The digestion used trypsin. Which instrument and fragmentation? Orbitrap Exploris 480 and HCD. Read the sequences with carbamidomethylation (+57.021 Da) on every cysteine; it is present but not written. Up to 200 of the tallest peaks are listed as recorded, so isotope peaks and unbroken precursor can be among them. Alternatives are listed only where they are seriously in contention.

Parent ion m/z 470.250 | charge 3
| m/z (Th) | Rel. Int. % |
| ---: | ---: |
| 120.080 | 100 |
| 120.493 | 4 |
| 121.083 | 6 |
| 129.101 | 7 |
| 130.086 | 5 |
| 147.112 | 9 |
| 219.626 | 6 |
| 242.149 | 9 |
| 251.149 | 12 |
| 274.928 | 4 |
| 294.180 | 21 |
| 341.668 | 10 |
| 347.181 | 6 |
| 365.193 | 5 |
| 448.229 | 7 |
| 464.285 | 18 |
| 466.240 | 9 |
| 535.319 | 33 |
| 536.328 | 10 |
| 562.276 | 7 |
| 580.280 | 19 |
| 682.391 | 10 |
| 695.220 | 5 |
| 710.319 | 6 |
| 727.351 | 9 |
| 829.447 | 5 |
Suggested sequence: HLNTNFFAGLFK
Conf.: very high, 99%
Calculated monoisotopic mass: 1407.7299 Da
Bond coverage: 9 of 11
Peak assignments:
mz,ion
120.080,imm. F
535.319,y5
294.180,y2
580.280,b5
464.285,y4
251.149,b2
682.391,y6
242.149,AGL internal
147.112,y1
727.351,b6
466.240,b4
129.101,y1-H2O
562.276,b5-H2O
448.229,b4-H2O
347.181,b3-H2O
121.083,imm. F iso1
710.319,b6-NH3
829.447,y7
130.086,y1-NH3
365.193,b3